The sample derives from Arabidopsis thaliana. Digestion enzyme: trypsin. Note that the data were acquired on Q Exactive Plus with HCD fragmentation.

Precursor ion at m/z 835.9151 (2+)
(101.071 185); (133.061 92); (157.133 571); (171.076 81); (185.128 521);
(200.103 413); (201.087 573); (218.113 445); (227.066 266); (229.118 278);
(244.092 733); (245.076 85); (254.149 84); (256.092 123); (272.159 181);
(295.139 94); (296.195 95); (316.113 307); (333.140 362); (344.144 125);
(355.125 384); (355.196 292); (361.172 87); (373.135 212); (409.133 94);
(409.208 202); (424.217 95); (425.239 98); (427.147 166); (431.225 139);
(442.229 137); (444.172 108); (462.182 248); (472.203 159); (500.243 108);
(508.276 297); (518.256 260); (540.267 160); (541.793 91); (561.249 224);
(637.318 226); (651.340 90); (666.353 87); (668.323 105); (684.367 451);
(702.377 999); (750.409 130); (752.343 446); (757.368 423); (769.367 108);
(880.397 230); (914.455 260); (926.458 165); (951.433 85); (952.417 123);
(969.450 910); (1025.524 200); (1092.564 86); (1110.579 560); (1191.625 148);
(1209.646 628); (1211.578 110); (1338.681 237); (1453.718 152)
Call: ALSTSK(+114.04)PDPVVEDQA (secure)
Formula: C70H115N19O28; Calculated mass: 1669.8159 Da; Share of listed intensity explained: 85%; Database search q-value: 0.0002; Precursor neutral mass: 1669.816 Da; Order taken from the database: A1-L2, T4-S5, P7-D8, P9-V10, Q14-A15
Peaks accounted for:
ion	m/z
Q immonium	101.071
a(2)	157.133
b(2)	185.128
y(2)-18	200.103
y(2)-17	201.087
y(2)	218.113
internal ED-18	227.066
internal VE	229.118
internal DQ	244.092
internal ED	245.076
b(3)-18	254.149
b(3)	272.159
internal PVV	296.195
y(3)-17	316.113
y(3)	333.140
internal VED	344.144
internal EDQ-18	355.125
b(4)-18	355.196
internal EDQ	373.135
internal PDPV	409.208
internal PVVE	425.239
internal TSK(+114.04)	431.225
b(5)-18	442.229
y(4)-18	444.172
y(4)	462.182
internal VEDQ	472.203
internal PDPVV	508.276
internal STSK(+114.04)	518.256
internal PVVED	540.267
y(5)	561.249
internal PDPVVE	637.318
internal PVVEDQ	668.323
b(6)-18	684.367
b(6)	702.377
y(7)	757.368
b(8)	914.455
y(9)-18	951.433
y(9)-17	952.417
y(9)	969.450
b(10)-18	1092.564
b(10)	1110.579
b(11)-18	1191.625
b(11)	1209.646
y(10)	1211.578
b(12)	1338.681
b(13)	1453.718